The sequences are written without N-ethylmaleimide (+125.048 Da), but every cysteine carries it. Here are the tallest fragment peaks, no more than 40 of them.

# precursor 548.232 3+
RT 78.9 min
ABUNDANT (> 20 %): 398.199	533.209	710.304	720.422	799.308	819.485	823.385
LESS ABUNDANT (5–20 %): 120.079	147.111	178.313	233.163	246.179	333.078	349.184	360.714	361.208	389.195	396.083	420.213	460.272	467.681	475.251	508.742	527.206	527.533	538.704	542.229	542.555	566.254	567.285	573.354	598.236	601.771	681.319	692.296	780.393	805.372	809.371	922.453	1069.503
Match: CPDADVVVNFASSR and a calcium ion in place of two protons (+37.947 Da), position not fixed by the fragments, leaning
Neutral mass: 1641.674 Da
Assignments:
| m/z | ion |
|---|---|
| 349.184 | y3 |
| 420.213 | y4 |
| 567.285 | y5 |
| 681.319 | y6 |
| 780.393 | y7 |
| 566.254 | y10^2 |
| 601.771 | y11^2 |
| 542.229 | prec-H2O^3 |
| 542.555 | prec-NH3^3 |
| 120.079 | imm F |

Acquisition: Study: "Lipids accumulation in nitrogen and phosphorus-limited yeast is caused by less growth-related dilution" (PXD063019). Species in the dataset: Yarrowia lipolytica and Rhodotorula toruloides. The sample: strain: IFO0880; material: cells; method: label-free data-dependent acquisition, Orbitrap Fusion Lumos. Proteolytic enzyme: trypsin. Fragmentation by HCD.